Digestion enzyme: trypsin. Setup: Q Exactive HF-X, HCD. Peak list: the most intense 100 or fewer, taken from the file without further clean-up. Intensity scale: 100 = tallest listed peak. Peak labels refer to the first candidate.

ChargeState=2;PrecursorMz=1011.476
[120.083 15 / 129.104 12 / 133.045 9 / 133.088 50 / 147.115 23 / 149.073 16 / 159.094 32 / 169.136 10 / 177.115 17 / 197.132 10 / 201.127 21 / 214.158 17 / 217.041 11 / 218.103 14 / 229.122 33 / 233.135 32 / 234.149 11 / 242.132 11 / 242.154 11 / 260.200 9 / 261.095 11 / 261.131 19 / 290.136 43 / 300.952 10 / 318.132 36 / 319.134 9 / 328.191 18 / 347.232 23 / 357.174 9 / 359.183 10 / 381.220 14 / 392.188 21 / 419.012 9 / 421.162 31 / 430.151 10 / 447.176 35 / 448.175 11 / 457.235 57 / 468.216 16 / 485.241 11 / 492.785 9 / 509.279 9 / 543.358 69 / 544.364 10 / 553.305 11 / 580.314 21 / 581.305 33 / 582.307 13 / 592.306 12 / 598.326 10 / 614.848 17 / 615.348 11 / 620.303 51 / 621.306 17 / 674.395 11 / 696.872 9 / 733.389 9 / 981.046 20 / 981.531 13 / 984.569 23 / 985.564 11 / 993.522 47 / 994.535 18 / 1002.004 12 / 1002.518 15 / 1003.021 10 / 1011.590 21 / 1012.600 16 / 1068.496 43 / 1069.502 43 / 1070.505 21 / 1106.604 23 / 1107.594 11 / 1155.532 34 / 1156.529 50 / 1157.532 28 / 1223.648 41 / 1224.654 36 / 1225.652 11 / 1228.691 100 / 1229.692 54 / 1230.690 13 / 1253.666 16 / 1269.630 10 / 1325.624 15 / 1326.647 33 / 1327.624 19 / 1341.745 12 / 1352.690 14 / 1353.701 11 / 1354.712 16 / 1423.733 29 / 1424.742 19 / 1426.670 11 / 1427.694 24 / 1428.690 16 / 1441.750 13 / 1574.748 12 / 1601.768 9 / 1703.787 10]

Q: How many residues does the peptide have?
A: Residues: 17.

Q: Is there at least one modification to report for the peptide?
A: Reportable modification: yes; oxidation on M1, carbamidomethylation on C3 and carbamidomethylation on C4.

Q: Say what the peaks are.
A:
147.115: y1+ +K
260.200: y2+ +I
347.232: y3+ +S
543.358: y5+ +PV
674.395: y6+ +M
993.522: y9+ +GDF
1106.604: y10+ +L
1253.666: y11+ +F
1354.712: y12+ +T
1441.750: y13+ +S
1601.768: y14+ +C[+57.0215]
261.131: b2+ +M[+15.9949]L
421.162: b3+ +C[+57.0215]
129.104: y1-H2O+
1423.733: y13-H2O+
197.132: b2-CH4SO+
233.135: a2+
120.083: immonium F
133.045: immonium C(cam)
544.364: y5+ M+1
1424.742: y13-H2O+ M+1

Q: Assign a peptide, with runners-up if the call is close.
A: M[+15.9949]LC[+57.0215]C[+57.0215]STFLGDFMPVSIK, 99%
Apparently also in the isolation window: WMEFTGLSPEMMAQFSK [z=2] - y2+ 234.149, b2+ 318.132, y3+ 381.220, b3+ 447.176, y4+ 509.279, y5+ 580.314, y9+ 1068.496, y10+ 1155.532